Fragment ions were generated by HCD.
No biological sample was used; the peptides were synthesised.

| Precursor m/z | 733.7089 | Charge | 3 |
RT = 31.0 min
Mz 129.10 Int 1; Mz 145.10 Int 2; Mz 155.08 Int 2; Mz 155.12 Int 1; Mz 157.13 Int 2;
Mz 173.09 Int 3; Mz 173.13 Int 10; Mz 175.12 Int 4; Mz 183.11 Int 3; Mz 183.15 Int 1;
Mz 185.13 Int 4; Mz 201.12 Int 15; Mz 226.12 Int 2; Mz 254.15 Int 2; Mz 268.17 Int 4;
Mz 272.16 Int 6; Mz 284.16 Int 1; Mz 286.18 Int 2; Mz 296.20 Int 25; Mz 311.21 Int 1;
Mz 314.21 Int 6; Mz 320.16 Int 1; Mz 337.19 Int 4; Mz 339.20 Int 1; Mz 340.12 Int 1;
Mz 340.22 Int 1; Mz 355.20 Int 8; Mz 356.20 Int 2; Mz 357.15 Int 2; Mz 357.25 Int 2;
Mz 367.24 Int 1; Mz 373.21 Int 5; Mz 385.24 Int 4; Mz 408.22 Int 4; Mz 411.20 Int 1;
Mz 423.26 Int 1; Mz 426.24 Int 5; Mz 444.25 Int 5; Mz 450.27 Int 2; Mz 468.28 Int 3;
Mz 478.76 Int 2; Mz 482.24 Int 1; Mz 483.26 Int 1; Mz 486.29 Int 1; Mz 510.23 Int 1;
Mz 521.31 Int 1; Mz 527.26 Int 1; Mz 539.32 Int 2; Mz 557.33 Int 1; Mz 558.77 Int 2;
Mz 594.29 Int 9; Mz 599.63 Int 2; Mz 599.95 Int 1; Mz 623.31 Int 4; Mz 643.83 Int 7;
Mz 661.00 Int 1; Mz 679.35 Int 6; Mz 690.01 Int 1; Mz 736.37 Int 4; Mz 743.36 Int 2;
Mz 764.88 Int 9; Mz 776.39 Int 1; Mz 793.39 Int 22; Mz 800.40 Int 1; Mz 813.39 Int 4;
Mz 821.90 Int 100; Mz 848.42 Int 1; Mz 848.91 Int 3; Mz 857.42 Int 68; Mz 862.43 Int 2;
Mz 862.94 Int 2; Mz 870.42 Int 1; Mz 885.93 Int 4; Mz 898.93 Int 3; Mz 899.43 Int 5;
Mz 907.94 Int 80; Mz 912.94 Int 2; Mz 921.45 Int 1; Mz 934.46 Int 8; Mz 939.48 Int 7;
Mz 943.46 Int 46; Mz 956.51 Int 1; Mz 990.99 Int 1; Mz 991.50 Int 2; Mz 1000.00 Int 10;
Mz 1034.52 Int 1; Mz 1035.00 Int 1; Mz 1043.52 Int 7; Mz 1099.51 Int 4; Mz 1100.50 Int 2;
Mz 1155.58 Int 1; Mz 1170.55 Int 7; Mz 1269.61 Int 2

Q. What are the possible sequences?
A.
#1 LSLATAGGGNAVAC[+57.0215]PVC[+57.0215]RAPTR (very strong)

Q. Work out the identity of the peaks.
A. 821.90 -> y16^2, 907.94 -> y18^2, 857.42 -> y17^2, 943.46 -> y19^2, 296.20 -> b3-18, 793.39 -> y15^2, 201.12 -> b2, 1000.00 -> y20^2, 173.13 -> a2, 764.88 -> y14^2, 594.29 -> y10^2, 934.46 -> y19-18^2, 939.48 -> y8-17, 1043.52 -> y21^2, 1170.55 -> y10-17, 643.83 -> y11^2, 679.35 -> y12^2, 272.16 -> SLA internal, 314.21 -> b3, 899.43 -> y18-17^2, 444.25 -> y4, 175.12 -> y1, 736.37 -> y13^2, 1099.51 -> y9-17, 813.39 -> y16-17^2, 268.17 -> LAT-18 internal, 385.24 -> b4, 185.13 -> LA internal, 898.93 -> y18-18^2, 183.11 -> b2-18, 173.09 -> AT internal, 468.28 -> b5-18, 848.91 -> y17-17^2, 145.10 -> AT-28 internal, 286.18 -> LAT internal, 558.77 -> y9^2, 254.15 -> SLA-18 internal, 357.25 -> a4, 539.32 -> b6-18, 478.76 -> y8^2, 157.13 -> LA-28 internal, 155.08 -> AT-18 internal, 356.20 -> y3-17, 1269.61 -> y11-17, 991.50 -> y20-18^2 M+1, 743.36 -> y6-17, 367.24 -> b4-18, 1035.00 -> y21-17^2, 486.29 -> b5, 1034.52 -> y21-18^2, 956.51 -> y8, 990.99 -> y20-18^2, 557.33 -> b6, 848.42 -> y17-18^2

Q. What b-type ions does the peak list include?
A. b2, b3, b4, b5 and b6.

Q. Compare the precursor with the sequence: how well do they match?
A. The calculated m/z is 733.7089, so the error is 0.0 ppm.

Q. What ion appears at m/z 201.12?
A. Peak m/z 201.12 -> b2: the first 2 residues (LS), charge 1+.

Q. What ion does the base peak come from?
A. The peak at m/z 821.90 is y16^2: the last 16 residues (GGGNAVACPVCRAPTR), charge 2+.